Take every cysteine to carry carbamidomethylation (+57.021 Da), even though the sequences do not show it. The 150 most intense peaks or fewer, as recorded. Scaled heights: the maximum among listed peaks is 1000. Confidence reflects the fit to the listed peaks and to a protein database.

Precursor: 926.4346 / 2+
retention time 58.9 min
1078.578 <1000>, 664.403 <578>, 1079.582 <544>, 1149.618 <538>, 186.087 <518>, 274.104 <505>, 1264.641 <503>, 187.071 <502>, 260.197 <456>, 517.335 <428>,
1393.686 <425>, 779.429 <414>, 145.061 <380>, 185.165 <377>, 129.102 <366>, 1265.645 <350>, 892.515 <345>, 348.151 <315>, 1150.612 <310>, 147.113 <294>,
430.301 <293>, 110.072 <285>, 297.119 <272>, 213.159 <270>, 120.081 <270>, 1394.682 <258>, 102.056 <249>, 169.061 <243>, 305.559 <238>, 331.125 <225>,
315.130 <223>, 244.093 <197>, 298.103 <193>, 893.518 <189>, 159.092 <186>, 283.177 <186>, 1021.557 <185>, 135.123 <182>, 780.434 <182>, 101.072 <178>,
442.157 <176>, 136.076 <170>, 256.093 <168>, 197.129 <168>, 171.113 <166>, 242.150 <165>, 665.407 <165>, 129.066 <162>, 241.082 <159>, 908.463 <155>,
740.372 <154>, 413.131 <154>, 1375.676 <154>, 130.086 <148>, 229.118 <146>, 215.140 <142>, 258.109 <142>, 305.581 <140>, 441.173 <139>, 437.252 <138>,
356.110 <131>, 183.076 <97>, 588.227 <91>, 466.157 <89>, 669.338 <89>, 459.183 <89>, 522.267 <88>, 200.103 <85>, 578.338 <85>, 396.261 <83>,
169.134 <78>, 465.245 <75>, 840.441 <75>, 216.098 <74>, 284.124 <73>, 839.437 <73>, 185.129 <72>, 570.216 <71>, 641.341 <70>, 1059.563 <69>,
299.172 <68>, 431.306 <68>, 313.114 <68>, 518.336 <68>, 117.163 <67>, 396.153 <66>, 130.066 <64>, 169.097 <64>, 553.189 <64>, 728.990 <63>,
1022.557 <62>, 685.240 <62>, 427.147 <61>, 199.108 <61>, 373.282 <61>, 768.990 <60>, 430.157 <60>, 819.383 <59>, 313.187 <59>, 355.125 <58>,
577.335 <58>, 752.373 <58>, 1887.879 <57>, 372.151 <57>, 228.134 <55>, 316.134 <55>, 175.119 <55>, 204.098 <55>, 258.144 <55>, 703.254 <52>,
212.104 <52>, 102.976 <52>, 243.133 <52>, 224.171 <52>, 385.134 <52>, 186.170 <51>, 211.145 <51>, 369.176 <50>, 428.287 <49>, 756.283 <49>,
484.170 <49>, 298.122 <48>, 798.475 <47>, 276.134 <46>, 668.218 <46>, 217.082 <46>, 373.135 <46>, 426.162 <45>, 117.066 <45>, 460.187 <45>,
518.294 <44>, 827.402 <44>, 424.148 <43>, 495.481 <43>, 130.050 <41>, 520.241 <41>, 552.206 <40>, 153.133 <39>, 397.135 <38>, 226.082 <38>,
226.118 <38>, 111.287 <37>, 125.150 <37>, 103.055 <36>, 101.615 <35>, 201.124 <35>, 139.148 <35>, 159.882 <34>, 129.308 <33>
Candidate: SGEGQEDAGELDFSGLLK (confidence 99%)
Formula: C78H122N20O32; Theoretical neutral mass: 1850.8534 Da; Precursor mass error: +0.7 ppm; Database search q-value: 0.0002; Source protein: Myosin-binding protein C, slow-type (Mybpc1, A0A571BEN1); Protein positions: 165-182; Species: Mus musculus; Order not fixed by the main ion series: S1-G2
Ion assignments: 101.072: imm Q; 102.056: imm E; 117.066: a2; 120.081: imm F; 129.066: int. AG; 129.102: y1-H2O; 130.086: y1-NH3; 145.061: b2; 147.113: y1; 169.061: int. GE-H2O; 171.113: int. GL; 186.087: int. GQ; 187.071: int. GE; 201.124: int. LD-CO; 215.140: int. EL-CO; 226.082: int. GEG-H2O; 229.118: int. LD; 243.133: int. EL; 244.093: int. GEG; 256.093: b3-H2O; 258.109: int. QE; 258.144: int. SGL; 260.197: y2; 274.104: b3; 297.119: int. EGQ-H2O; 298.122: int. EGQ-H2O isotope; 313.114: b4-H2O; 315.130: int. EGQ; 316.134: int. EGQ isotope; 331.125: b4; 355.125: int. QED-H2O; 372.151: int. GEGQ; 373.135: int. QED; 373.282: y3; 430.157: int. GQED; 430.301: y4; 431.306: y4 isotope; 441.173: b5-H2O; 442.157: b5-NH3; 459.183: b5; 460.187: b5 isotope; 517.335: y5; 518.336: y5 isotope; 570.216: b6-H2O; 588.227: b6; 664.403: y6; 665.407: y6 isotope; 685.240: b7-H2O; 703.254: b7; 752.373: y14-H2O++; 756.283: b8-H2O; 779.429: y7; 780.434: y7 isotope; 892.515: y8; 893.518: y8 isotope; 1021.557: y9; 1022.557: y9 isotope; 1078.578: y10; 1079.582: y10 isotope; 1149.618: y11; 1150.612: y11 isotope; 1264.641: y12; 1265.645: y12 isotope; 1375.676: y13-H2O; 1393.686: y13; 1394.682: y13 isotope

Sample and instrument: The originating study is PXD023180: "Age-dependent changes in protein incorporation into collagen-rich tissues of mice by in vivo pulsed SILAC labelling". The sample was sourced from Mus musculus. The sample: treatment: pulsed SILAC heavy lysine diet. The sample was digested using trypsin. MS2 fragmentation method: HCD.